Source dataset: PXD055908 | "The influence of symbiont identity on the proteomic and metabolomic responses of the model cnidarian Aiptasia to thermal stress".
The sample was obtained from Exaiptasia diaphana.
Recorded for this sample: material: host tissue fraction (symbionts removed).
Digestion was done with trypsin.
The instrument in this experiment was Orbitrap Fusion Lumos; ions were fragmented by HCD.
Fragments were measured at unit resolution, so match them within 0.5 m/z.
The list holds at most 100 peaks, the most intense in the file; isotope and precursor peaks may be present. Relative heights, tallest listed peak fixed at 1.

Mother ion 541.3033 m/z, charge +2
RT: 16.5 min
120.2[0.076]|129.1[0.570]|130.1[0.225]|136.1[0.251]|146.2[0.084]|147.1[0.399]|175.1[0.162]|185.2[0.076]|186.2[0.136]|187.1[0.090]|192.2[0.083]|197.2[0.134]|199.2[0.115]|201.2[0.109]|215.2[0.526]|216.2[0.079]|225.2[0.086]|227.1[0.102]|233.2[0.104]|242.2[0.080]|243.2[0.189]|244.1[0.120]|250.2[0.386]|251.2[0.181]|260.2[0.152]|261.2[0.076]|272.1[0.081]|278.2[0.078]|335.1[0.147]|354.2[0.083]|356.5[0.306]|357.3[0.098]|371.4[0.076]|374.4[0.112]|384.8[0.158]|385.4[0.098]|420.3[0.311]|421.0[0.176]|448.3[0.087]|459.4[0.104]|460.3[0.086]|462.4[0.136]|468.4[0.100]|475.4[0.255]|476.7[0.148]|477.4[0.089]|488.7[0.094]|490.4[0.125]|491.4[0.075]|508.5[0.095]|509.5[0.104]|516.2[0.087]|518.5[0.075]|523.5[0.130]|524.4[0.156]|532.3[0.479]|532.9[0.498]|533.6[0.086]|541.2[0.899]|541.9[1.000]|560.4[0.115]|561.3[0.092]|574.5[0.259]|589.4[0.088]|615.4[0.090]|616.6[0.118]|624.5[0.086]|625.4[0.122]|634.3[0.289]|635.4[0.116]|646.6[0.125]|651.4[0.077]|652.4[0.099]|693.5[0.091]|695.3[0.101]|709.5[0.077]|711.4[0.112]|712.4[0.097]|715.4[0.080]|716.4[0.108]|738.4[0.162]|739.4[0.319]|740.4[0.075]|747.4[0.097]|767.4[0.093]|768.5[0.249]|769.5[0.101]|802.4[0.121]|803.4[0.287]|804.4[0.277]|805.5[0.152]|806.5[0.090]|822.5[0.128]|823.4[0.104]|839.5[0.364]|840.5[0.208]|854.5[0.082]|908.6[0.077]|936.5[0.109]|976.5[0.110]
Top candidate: ELAGHVTNLK
How sure: 99%
Chemical formula: C47H80N14O15; Theoretical neutral mass: 1080.5928 Da; Precursor error: -0.7 ppm; Bonds covered: 8 of 9; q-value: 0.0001; Organism: Exaiptasia diaphana; Measured neutral mass: 1080.592 Da; Order not shown by the fragments: E1-L2
Annotated peaks: 129.1 -> y1-H2O, 215.2 -> a2, 532.3 -> prec-H2O 2+, 147.1 -> y1, 839.5 -> y8, 420.3 -> y8 2+, 356.5 -> y6 2+, 574.5 -> y5, 475.4 -> y4, 768.5 -> y7, 840.5 -> y8 13C, 243.2 -> b2, 384.8 -> y7 2+, 260.2 -> y2, 822.5 -> b8, 711.4 -> y6, 374.4 -> y3, 769.5 -> y7 13C, 693.5 -> y6-H2O, 225.2 -> b2-H2O, 242.2 -> y2-H2O, 371.4 -> b4